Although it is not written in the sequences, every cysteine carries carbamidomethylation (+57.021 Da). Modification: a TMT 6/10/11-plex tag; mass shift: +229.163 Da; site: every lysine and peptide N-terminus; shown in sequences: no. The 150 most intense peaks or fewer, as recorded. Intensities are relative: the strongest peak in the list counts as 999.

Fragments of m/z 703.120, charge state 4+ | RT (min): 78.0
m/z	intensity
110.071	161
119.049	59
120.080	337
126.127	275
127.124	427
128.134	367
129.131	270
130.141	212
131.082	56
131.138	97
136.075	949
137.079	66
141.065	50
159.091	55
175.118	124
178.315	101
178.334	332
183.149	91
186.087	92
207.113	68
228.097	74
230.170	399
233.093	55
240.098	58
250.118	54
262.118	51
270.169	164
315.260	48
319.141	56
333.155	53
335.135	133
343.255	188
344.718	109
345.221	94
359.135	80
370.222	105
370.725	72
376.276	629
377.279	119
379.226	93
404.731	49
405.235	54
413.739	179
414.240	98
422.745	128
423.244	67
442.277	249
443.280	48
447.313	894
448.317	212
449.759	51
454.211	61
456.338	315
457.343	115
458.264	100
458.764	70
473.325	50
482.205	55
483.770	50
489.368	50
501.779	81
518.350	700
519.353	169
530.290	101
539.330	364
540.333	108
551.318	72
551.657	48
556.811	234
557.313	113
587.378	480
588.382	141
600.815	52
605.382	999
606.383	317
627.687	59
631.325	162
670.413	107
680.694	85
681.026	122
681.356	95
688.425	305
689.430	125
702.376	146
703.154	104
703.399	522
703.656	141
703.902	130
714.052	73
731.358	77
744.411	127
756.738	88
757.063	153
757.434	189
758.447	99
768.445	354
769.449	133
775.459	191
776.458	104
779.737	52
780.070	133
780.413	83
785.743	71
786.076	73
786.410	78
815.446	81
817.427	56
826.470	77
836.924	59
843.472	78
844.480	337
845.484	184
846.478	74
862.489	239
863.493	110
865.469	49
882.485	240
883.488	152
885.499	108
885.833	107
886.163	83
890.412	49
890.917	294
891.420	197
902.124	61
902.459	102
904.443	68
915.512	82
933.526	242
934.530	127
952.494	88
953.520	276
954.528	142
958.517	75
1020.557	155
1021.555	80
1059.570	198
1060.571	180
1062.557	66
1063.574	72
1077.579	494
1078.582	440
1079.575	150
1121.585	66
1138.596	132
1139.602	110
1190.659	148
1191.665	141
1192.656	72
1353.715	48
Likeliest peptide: IIMTSSASGIYGNFGQANYSAAK (confidence 0.99)
PTMs: only the fixed ones; Molecular formula: C119[13C]8H199N29[15N]2O38S; Intensity explained: 62%; Backbone bonds with an ion: 19 of 22; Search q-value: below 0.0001; Source protein: Peroxisomal multifunctional enzyme type 2 (HSD17B4, P51659); Location: 146-168; Species: Homo sapiens
Fragment annotation: imm. F 120.080, reporter 126.127, reporter 127.124, reporter 128.134, reporter 129.131, reporter 130.141, reporter 131.138, imm. Y 136.075, imm. Y 13C 137.079, int(GQ) 186.087, tag ion 230.170, int(MT) 233.093, int(NF) 262.118, a1 315.260, int(GNF) 319.141, int(FGQ) 333.155, int(YGN) 335.135, b1 343.255, y1 376.276, y1 13C 377.279, y2 447.313, y2 13C 448.317, b2 456.338, b2 13C 457.343, int(YGNF) 482.205, y3 518.350, y3 13C 519.353, b3 587.378, b3 13C 588.382, y4 605.382, y4 13C 606.383, b4-H2O 670.413, b4 688.425, b4 13C 689.430, y5 768.445, y5 13C 769.449, b5 775.459, b5 13C 776.458, b6-H2O 844.480, b6-H2O 13C 845.484, b6 862.489, b6 13C 863.493, y6-NH3 865.469, y6 882.485, y6 13C 883.488, b7-H2O 915.512, b7 933.526, b7 13C 934.530, y7 953.520, y7 13C 954.528, b8 1020.557, b8 13C 1021.555, b9-H2O 1059.570, b9-H2O 13C 1060.571, y8-H2O 1063.574, b9 1077.579, b9 13C 1078.582, y9-NH3 1121.585, y9 1138.596, y9 13C 1139.602, b10 1190.659, b10 13C 1191.665, b11 1353.715

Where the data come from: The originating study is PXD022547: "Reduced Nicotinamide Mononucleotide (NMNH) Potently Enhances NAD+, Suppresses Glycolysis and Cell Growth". This one is from Homo sapiens. The sample: material: cultured cells. Digestion: trypsin. Fragmentation: HCD; instrument: Orbitrap Fusion Lumos.